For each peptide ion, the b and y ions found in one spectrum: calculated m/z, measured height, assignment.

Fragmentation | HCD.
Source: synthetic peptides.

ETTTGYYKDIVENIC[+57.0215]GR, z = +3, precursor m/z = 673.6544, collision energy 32
175.119 4 y(1)
231.098 10 b(2)
232.140 15 y(2)
332.145 1 b(3)
392.171 47 y(3)
505.255 25 y(4)
530.235 1 b(9)++
602.311 12 y(10)++
619.298 65 y(5)
683.843 10 y(11)++
748.341 100 y(6)
765.375 4 y(12)++
793.885 22 y(13)++
844.409 20 y(14)++
847.409 56 y(7)
894.933 23 y(15)++
945.457 4 y(16)++
960.493 16 y(8)
1059.463 15 b(9)
1075.520 31 y(9)
1172.547 7 b(10)
1203.615 9 y(10)
1366.678 2 y(11)

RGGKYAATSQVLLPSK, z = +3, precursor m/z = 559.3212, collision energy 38
147.113 17 y(1)
234.145 27 y(2)
271.151 3 b(3)
281.658 3 b(5)++
317.177 5 b(6)++
331.198 100 y(3)
352.696 3 b(7)++
399.246 11 b(4)
403.219 2 b(8)++
444.282 16 y(4)
446.735 3 b(9)++
510.765 11 b(10)++
557.366 7 y(5)
560.299 7 b(11)++
562.310 5 b(5)
616.841 1 b(12)++
633.347 6 b(6)
656.434 6 y(6)
704.384 6 b(7)
784.493 2 y(7)
805.432 2 b(8)
871.525 3 y(8)
892.464 1 b(9)
972.572 1 y(9)
1020.522 2 b(10)
1119.591 2 b(11)

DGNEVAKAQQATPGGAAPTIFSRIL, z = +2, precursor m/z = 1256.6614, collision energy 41
173.056 8 b(2)
287.099 53 b(3)
401.287 5 y(3)
416.141 100 b(4)
488.319 12 y(4)
515.210 21 b(5)
586.247 15 b(6)
635.388 22 y(5)
714.342 3 b(7)
748.472 6 y(6)
785.379 24 b(8)
849.519 3 y(7)
913.437 8 b(9)
946.572 35 y(8)
1017.609 13 y(9)
1088.646 5 y(10)
1145.668 7 y(11)
1202.689 8 y(12)
1299.742 70 y(13)
1400.790 13 y(14)
1471.827 10 y(15)
1599.885 2 y(16)